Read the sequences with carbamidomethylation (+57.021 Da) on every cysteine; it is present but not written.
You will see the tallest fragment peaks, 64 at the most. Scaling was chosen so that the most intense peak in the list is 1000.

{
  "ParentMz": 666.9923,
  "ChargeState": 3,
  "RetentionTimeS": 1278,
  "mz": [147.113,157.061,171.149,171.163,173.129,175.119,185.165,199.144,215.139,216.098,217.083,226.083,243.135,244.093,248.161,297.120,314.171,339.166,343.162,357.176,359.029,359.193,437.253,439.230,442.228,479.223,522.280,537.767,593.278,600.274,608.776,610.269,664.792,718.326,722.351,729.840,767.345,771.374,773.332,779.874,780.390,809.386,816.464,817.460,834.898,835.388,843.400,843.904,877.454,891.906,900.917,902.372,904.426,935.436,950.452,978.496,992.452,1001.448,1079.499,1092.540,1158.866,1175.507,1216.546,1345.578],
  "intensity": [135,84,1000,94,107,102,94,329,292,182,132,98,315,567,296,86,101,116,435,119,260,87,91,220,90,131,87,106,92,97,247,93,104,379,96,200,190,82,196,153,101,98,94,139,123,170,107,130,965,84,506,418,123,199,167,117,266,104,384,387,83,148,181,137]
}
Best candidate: VVDQVIEHSGPASSSEETK
P(correct): 99%
PTMs: none | Molecular formula: C83H135N23O34 | Monoisotopic mass: 1997.9542 Da | Error: +0.4 ppm | Bond coverage: 13 of 18 | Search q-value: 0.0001 | Stretches of unproven order: H8-S9, P11-A12, S15-E17
Matched peaks:
147.113 → y1
171.149 → a2
199.144 → b2
248.161 → y2
314.171 → b3
343.162 → VDQ internal
359.193 → y3-H2O
442.228 → b4
593.278 → y5
608.776 → y12(2+)
729.840 → y14(2+)
767.345 → y7
834.898 → y16-NH3(2+)
843.400 → y16(2+)
843.904 → y16(2+) iso1
891.906 → y17-H2O(2+)
900.917 → y17(2+)
935.436 → y9
950.452 → y18(2+)
992.452 → y10
1216.546 → y12
1345.578 → y13

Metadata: Protein cleavage by trypsin. Acquired with HCD fragmentation.